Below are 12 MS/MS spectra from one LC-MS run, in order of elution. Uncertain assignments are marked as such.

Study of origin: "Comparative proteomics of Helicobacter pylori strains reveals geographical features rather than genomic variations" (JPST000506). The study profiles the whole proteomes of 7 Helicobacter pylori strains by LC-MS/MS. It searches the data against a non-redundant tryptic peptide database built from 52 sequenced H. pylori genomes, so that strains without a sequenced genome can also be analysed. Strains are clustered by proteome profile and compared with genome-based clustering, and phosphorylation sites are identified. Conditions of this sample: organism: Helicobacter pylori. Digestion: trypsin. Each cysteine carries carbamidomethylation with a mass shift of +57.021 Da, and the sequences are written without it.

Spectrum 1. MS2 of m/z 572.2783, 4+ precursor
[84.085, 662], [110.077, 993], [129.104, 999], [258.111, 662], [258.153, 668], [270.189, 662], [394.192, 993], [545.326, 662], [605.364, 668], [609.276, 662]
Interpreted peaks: nothing assigned
Best match: not identified

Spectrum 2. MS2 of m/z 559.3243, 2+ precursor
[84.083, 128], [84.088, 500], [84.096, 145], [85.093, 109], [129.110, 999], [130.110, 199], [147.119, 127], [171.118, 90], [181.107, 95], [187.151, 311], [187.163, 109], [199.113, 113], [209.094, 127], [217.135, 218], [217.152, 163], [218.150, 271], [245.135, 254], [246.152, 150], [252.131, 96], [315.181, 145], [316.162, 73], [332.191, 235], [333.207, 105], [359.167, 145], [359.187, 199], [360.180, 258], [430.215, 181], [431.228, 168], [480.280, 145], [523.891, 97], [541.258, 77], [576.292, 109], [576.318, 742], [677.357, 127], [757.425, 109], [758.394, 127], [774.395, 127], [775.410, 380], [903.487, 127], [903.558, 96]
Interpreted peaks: nothing assigned
Best match: unknown

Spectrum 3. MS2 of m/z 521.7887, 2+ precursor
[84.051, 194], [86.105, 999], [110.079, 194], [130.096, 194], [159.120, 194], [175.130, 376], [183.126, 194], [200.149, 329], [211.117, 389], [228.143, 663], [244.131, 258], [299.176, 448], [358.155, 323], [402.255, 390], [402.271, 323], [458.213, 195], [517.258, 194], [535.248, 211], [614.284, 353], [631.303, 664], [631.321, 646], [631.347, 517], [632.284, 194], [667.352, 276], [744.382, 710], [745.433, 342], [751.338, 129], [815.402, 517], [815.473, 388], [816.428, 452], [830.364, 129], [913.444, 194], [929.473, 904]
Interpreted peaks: b2-NH3 at 211.117, b2 at 228.143, b3 at 299.176, y3 at 402.255, y4 at 517.258, y5-NH3 at 614.284, y5 at 631.321, y6 at 744.382, y7 at 815.473, y8 at 929.473
Best match: INALNN[Deamidated]QVR (0.90); else INALNNQ[Deamidated]VR (0.05)
The peaks do not settle the modification site.
PTMs: deamidation on N6
Elemental formula: C43H75N15O15
Monoisotopic mass: 1041.5567 Da

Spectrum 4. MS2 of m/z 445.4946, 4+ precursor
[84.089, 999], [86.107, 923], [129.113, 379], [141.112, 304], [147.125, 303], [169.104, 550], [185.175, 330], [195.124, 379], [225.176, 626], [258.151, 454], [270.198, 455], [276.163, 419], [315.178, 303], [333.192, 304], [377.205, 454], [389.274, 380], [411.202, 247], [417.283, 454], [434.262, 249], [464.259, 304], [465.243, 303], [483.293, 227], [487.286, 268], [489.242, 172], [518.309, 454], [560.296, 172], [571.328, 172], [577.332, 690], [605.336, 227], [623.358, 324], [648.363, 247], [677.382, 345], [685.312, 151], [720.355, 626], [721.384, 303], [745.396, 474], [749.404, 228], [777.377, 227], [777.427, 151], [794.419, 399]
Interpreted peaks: a1 at 129.113, y2-H2O at 258.151, b2 at 270.198, y2 at 276.163, y3 at 377.205, a3 at 389.274, b4 at 518.309, y5-NH3 at 560.296, y5 at 577.332, b5 at 605.336, y6 at 648.363, b6 at 720.355, y7 at 745.396, a7 at 749.404, b7 at 777.377
Best match: RIFTSN[Deamidated]GKEPAISTEK (0.65); else RIFTSNGKEPAISTEK picked at isotope +1 (0.25)
Deamidation and a 13C precursor both add about 1 Da.

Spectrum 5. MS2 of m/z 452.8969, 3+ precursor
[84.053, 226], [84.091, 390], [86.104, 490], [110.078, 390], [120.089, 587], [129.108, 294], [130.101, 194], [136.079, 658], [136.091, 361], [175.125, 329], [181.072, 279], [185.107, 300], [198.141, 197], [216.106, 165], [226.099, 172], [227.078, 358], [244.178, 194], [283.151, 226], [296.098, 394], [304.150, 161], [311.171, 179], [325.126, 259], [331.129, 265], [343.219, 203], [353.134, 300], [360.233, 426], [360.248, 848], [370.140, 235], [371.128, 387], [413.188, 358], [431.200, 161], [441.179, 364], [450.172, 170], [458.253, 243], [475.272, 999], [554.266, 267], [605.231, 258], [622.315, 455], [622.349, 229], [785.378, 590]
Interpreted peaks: y1 at 175.125, a2 at 216.106, b3 at 331.129, y3-NH3 at 343.219, y3 at 360.233, b4-H2O at 370.140, b4-NH3 at 371.128, b5-H2O at 441.179, y4-NH3 at 458.253, y4 at 475.272, b6-H2O at 554.266, y5 at 622.315, y6 at 785.378
Best match: QDSGAIYFN[Deamidated]GKR (0.98)
PTMs: deamidation on N9
Elemental formula: C59H89N17O20
Monoisotopic mass: 1355.6470 Da

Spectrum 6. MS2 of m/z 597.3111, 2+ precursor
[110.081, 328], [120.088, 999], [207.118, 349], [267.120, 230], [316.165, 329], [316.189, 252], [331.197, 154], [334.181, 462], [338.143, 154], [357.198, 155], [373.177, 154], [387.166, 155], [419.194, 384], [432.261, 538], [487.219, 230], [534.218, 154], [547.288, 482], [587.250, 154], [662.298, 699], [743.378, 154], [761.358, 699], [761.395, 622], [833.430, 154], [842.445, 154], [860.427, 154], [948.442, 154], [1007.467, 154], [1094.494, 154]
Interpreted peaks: b3-H2O at 316.165, b3 at 334.181, int N[Deamidated]DR at 387.166, y3 at 432.261, y4 at 547.288, y5 at 662.298, y6-H2O at 743.378, y6 at 761.395, y7-H2O at 842.445, y7 at 860.427
Best match: VSFVVN[Deamidated]DREK (0.99)
PTMs: deamidation on N6
Elemental formula: C52H84N14O18
Monoisotopic mass: 1192.6088 Da

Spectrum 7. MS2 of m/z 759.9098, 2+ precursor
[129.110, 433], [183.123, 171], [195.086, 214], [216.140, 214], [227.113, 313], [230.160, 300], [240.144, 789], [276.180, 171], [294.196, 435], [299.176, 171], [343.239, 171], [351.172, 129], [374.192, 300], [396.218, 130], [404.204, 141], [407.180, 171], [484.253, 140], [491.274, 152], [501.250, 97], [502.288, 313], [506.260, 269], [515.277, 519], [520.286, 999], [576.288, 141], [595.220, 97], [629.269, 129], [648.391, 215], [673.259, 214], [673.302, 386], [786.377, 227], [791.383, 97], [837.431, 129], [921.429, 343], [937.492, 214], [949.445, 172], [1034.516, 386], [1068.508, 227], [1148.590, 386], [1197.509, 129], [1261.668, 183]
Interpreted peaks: b3-H2O at 240.144, b10-H2O++ at 491.274, int PTTSK at 515.277, y4 at 520.286, y5 at 648.391, y8 at 937.492, y9 at 1034.516, y10 at 1148.590, y11 at 1261.668
Best match: ASVINPTTSKPEFK (0.85)
PTMs: none
Elemental formula: C68H111N17O22
Monoisotopic mass: 1517.8090 Da

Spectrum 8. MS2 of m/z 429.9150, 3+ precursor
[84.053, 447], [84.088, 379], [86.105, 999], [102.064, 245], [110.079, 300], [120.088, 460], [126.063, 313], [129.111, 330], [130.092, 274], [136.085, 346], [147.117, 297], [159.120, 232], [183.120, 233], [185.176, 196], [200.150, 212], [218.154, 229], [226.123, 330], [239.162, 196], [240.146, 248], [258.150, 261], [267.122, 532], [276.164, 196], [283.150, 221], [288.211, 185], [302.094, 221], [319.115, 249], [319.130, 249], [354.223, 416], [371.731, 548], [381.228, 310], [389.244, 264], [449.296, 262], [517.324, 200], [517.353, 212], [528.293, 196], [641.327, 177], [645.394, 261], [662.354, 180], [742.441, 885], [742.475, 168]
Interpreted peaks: y1-NH3 at 130.092, y1 at 147.117, b2-H2O at 240.146, b2 at 258.150, b6++ at 381.228, y3 at 389.244, y5 at 641.327
Best match: KEKLFDHELK picked at isotope +1 (0.75); else SLQEIKEAIEK (0.05)
More than one peptide fits the precursor and some of the fragments.

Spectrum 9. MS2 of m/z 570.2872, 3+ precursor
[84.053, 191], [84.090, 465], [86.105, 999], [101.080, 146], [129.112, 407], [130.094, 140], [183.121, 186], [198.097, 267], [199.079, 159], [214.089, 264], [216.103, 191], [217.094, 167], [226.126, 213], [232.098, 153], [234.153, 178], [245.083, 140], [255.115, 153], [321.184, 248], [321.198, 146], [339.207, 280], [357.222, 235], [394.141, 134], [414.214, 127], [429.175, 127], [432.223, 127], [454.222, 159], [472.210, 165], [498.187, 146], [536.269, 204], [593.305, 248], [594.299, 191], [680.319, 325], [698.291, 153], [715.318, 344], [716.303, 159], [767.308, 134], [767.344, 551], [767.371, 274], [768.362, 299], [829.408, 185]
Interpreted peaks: int SSG-H2O at 214.089, b2-H2O at 226.126, int SSG at 232.098, y2 at 234.153, y3 at 321.184, b3-H2O at 339.207, b3 at 357.222, y4-NH3 at 432.223, b4-H2O at 454.222, y5 at 536.269, y6 at 593.305, y6 iso1 at 594.299, y7 at 680.319, b6-H2O at 698.291, b6 at 716.303, y8 at 767.344, b7 at 829.408
Best match: DKLDEN[Deamidated]LLSSGSQSSK (0.60); else DKLDENLLSSGSQSSK picked at isotope +1 (0.20)

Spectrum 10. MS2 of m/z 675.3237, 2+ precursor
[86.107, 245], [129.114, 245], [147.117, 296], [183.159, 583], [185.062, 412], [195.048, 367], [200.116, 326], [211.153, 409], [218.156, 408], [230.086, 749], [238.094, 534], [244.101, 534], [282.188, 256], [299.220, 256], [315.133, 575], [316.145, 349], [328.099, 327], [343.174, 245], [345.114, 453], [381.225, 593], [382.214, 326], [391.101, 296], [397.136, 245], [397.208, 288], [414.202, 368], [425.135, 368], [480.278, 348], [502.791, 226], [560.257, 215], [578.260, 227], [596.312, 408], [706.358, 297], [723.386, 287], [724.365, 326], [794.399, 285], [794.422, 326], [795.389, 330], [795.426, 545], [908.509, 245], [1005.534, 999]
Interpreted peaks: y1 at 147.117, y2 at 218.156, b2 at 230.086, int PIA at 282.188, int AQD at 315.133, int QDV at 343.174, b3 at 345.114, y3 at 381.225, b4-NH3 at 425.135, y9++ at 502.791, y6-NH3 at 706.358, y6 at 723.386, y7 at 794.422, y7 iso1 at 795.426
Best match: DNDPIAQDVYAK picked at isotope +1 (0.50); else DNDPIAQ[Deamidated]DVYAK (0.35)
Deamidation and a 13C precursor both add about 1 Da.

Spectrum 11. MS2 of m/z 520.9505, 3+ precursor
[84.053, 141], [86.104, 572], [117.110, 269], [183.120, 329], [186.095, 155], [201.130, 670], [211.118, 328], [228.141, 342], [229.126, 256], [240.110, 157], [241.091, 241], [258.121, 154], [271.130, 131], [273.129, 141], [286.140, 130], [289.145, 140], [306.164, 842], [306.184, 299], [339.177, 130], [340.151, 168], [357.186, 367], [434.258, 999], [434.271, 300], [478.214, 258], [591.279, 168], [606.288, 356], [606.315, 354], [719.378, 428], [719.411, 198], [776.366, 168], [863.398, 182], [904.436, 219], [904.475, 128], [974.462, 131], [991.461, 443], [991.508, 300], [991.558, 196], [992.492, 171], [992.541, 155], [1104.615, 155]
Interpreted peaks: b2-NH3 at 211.118, b2 at 228.141, int LGD at 286.140, b3-H2O at 339.177, b3-NH3 at 340.151, b3 at 357.186, y3 at 434.258, y5 at 606.315, y6 at 719.378, y8 at 904.475, y9-NH3 at 974.462, y9 at 991.508, y10 at 1104.615
Best match: VQEVLSGQLGDMRK picked at isotope +1 (0.99)
PTMs: none
Elemental formula: C65H114N20O22S
Monoisotopic mass: 1558.8137 Da

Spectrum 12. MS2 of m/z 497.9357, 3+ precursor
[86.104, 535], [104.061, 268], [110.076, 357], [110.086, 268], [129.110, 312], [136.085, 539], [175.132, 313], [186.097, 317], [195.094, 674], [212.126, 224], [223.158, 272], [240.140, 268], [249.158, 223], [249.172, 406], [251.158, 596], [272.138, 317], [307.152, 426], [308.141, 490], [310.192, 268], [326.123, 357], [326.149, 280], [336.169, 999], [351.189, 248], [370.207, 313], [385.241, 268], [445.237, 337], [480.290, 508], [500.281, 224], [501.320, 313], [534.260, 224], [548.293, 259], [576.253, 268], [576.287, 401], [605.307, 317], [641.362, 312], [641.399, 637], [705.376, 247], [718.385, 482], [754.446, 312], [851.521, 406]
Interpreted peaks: a1 at 110.076, a2 at 223.158, b2 at 251.158, y2-NH3 at 272.138, b3-H2O at 370.207, b4 at 445.237, y4 at 501.320, b5 at 576.287, y6 at 705.376, y8-CH4SO at 851.521
Best match: HIHGMPLGM[Oxidation]VLNR picked at isotope +1 (0.90)
PTMs: oxidation on M9
Elemental formula: C64H107N21O16S2
Monoisotopic mass: 1489.7646 Da